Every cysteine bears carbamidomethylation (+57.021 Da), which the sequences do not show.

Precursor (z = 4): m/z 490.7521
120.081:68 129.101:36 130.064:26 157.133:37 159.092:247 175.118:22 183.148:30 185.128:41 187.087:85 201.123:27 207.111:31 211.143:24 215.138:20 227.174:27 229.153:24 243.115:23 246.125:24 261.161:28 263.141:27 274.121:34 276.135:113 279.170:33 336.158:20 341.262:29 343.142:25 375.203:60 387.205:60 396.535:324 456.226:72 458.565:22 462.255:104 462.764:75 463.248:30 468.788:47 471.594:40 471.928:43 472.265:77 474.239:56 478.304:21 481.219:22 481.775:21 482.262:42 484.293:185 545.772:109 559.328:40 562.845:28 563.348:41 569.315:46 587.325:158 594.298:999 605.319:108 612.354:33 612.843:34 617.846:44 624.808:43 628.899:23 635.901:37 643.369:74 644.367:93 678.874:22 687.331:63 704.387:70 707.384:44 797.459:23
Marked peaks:
- y1 +R, 175.118
- y3^2 +CR, 246.125
- y7^2, 545.772
- y8^2 +P, 594.298
- y8^3, 396.535
- y9^2 +W, 687.331
- y9^3, 458.565
- b2 +CL, 274.121
- b4 +SI, 474.239
- b5 +L, 587.325
- b3-H2O, 343.142
- b4-H2O, 456.226
- b5-H2O, 569.315
- a5, 559.328
- PI-CO internal, 183.148
- LS internal, 201.123
- PI internal, 211.143
- IL internal, 227.174
- Imm-W, 159.092
Interpretation: CLSILWPIWYHCRR
Assignment confidence: 0.99
Modifications: only the fixed ones | Elemental formula: C91H134N26O19S2 | Calculated monoisotopic mass: 1958.9760 Da | Cleavages seen: 7 of 13 | Observed mass: 1958.979 Da

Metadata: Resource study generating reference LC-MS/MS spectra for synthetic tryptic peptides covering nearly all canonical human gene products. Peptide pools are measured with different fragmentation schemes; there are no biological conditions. Recorded for this sample: run type: standard. Ions fragmented via HCD. The sample consists of synthetic peptides.